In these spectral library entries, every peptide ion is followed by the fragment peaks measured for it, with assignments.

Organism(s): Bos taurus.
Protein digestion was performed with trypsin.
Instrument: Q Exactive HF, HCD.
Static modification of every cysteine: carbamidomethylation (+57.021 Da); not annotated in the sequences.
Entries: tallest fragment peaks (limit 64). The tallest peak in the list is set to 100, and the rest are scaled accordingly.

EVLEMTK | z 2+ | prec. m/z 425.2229
147.113, Intensität 3 = y1
183.113, Intensität 8
187.108, Intensität 1
201.123, Intensität 5 = a2
211.107, Intensität 1 = b2-18
213.033, Intensität 100
215.139, Intensität 2
216.572, Intensität 2
230.150, Intensität 1 = y2-18
243.134, Intensität 3
248.160, Intensität 5 = y2
311.167, Intensität 2 = y5(2+)
324.191, Intensität 2 = b3-18
325.182, Intensität 2
379.201, Intensität 6 = y3
490.233, Intensität 4 = y4-18
508.244, Intensität 8 = y4
621.328, Intensität 9 = y5
632.379, Intensität 1
738.370, Intensität 3
Reliability: 99%

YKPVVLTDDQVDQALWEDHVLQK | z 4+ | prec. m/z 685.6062
147.113, Intensität 25 = y1
159.092, Intensität 20 = immonium W
169.133, Intensität 22
187.143, Intensität 30
197.128, Intensität 22
199.182, Intensität 15
212.102, Intensität 28
235.144, Intensität 29
244.093, Intensität 20
263.140, Intensität 15
292.076, Intensität 18
292.166, Intensität 26 = b2
294.146, Intensität 30
296.196, Intensität 21 = internal-PVV
303.964, Intensität 31
304.008, Intensität 47
311.171, Intensität 36
315.129, Intensität 20 = internal-DQA
353.218, Intensität 20
355.070, Intensität 23
359.028, Intensität 27
359.118, Intensität 19 = internal-DDQ
388.257, Intensität 17 = y3
429.088, Intensität 24
430.088, Intensität 51
460.700, Intensität 19
584.314, Intensität 16 = y9(2+)
587.352, Intensität 26 = b5
619.823, Intensität 14 = y10(2+)
634.320, Intensität 22
647.994, Intensität 24
653.302, Intensität 14
674.322, Intensität 20
675.338, Intensität 16 = y11-17(2+)
689.842, Intensität 20
690.692, Intensität 28
698.361, Intensität 16
741.377, Intensität 49 = y12(2+)
753.409, Intensität 16
753.900, Intensität 14
779.890, Intensität 61
780.380, Intensität 54
790.901, Intensität 30 = y13(2+)
810.433, Intensität 14
833.404, Intensität 16
845.414, Intensität 17
851.420, Intensität 18 = y7-17
865.409, Intensität 16
868.450, Intensität 34 = y7
872.922, Intensität 100
895.990, Intensität 34
904.461, Intensität 21
912.950, Intensität 19
920.394, Intensität 42
922.448, Intensität 28
964.460, Intensität 19
970.474, Intensität 15
984.533, Intensität 28
1020.505, Intensität 14 = y17(2+)
1020.994, Intensität 15
1054.528, Intensität 46 = y8
1121.568, Intensität 16
1167.612, Intensität 19 = y9
2748.450, Intensität 15
Reliability: 99%

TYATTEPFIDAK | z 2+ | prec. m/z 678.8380
147.076, Intensität 3
147.113, Intensität 6 = y1
159.091, Intensität 10
173.092, Intensität 4 = internal-AT
175.120, Intensität 4
185.093, Intensität 3
193.098, Intensität 2
200.139, Intensität 10 = y2-18
216.098, Intensität 3
218.150, Intensität 7 = y2
219.149, Intensität 7
228.135, Intensität 5
237.123, Intensität 100 = a2
241.134, Intensität 4
245.129, Intensität 2 = internal-PF
246.182, Intensität 2
258.160, Intensität 15
265.118, Intensität 38 = b2
285.671, Intensität 8
286.153, Intensität 11
288.134, Intensität 15
303.999, Intensität 3
306.146, Intensität 3
318.145, Intensität 3 = b3-18
333.177, Intensität 9 = y3
336.155, Intensität 11 = b3
399.242, Intensität 2
419.193, Intensität 3 = b4-18
437.205, Intensität 3 = b4
446.264, Intensität 3 = y4
473.231, Intensität 7
520.240, Intensität 2 = b5-18
537.779, Intensität 5 = y10-18(2+)
547.349, Intensität 2
563.330, Intensität 3
570.336, Intensität 31
638.260, Intensität 2
661.327, Intensität 3
670.320, Intensität 3 = prec-17(2+)
675.401, Intensität 3
690.385, Intensität 36 = y6
785.301, Intensität 4
796.347, Intensität 7
801.417, Intensität 4 = y7-18
819.428, Intensität 8 = y7
838.471, Intensität 7
842.443, Intensität 4
875.421, Intensität 3
895.418, Intensität 4
899.466, Intensität 7
920.477, Intensität 16 = y8
948.382, Intensität 5
949.400, Intensität 3
953.494, Intensität 26
959.415, Intensität 9
1008.497, Intensität 4
1021.522, Intensität 23 = y9
1029.467, Intensität 2
1052.562, Intensität 10
1072.503, Intensität 14
1074.548, Intensität 7 = y10-18
1085.547, Intensität 2
1092.560, Intensität 42 = y10
1199.637, Intensität 3
Reliability: 99%

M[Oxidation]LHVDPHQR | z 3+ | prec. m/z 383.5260
146.621, Intensität 4
147.113, Intensität 6
156.077, Intensität 4
169.134, Intensität 7
175.120, Intensität 11 = y1
187.108, Intensität 5
210.122, Intensität 4
215.740, Intensität 36
215.766, Intensität 25
220.622, Intensität 37 = y3(2+)
225.614, Intensität 5
233.133, Intensität 8 = a2
235.119, Intensität 9 = internal-PH
260.142, Intensität 6
269.149, Intensität 100 = y4(2+)
303.178, Intensität 20 = y2
303.972, Intensität 8
304.012, Intensität 8
334.151, Intensität 9
352.162, Intensität 23 = internal-HVD
363.182, Intensität 4
381.188, Intensität 9
398.186, Intensität 11 = b3
433.198, Intensität 5
440.236, Intensität 36 = y3
465.247, Intensität 4 = internal-LHVD
531.252, Intensität 5
537.289, Intensität 6 = y4
548.285, Intensität 9 = b5-64
612.280, Intensität 24 = b5
Reliability: 99%

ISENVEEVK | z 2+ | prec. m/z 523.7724
147.113, Intensität 9 = y1
155.118, Intensität 2
169.134, Intensität 2
173.128, Intensität 23 = a2
175.119, Intensität 3
183.113, Intensität 7 = b2-18
186.123, Intensität 2 = internal-NV-28
187.145, Intensität 4
189.087, Intensität 3 = internal-SE-28
199.072, Intensität 3 = internal-SE-18
201.123, Intensität 18 = b2
214.118, Intensität 2 = internal-NV
216.037, Intensität 17
217.082, Intensität 4 = internal-SE
217.137, Intensität 2
219.116, Intensität 3
246.181, Intensität 11 = y2
247.111, Intensität 2
259.092, Intensität 2 = internal-EE
294.182, Intensität 3
303.975, Intensität 3
310.177, Intensität 2
312.155, Intensität 3 = b3-18
325.153, Intensität 2
331.125, Intensität 5 = internal-SEN
343.162, Intensität 2 = internal-ENV
357.213, Intensität 5 = y3-18
358.161, Intensität 3 = internal-VEE
375.223, Intensität 8 = y3
402.195, Intensität 2
430.193, Intensität 4 = internal-SENV
458.231, Intensität 2
459.243, Intensität 2
467.229, Intensität 2 = y8(2+)
472.202, Intensität 5 = internal-ENVE
486.255, Intensität 4 = y4-18
504.267, Intensität 17 = y4
542.221, Intensität 2
543.272, Intensität 2 = b5
559.238, Intensität 2
601.250, Intensität 3
603.334, Intensität 9 = y5
655.389, Intensität 5
670.269, Intensität 2
671.256, Intensität 2
672.315, Intensität 4 = b6
688.279, Intensität 5
700.332, Intensität 4
702.374, Intensität 3
717.377, Intensität 22 = y6
769.322, Intensität 2
785.397, Intensität 2
787.348, Intensität 3
813.408, Intensität 2
828.412, Intensität 5 = y7-18
829.405, Intensität 4
846.420, Intensität 42 = y7
857.382, Intensität 2
898.432, Intensität 2
899.441, Intensität 2
915.443, Intensität 8 = y8-18
933.452, Intensität 100 = y8
943.438, Intensität 4
944.430, Intensität 2
Reliability: 99%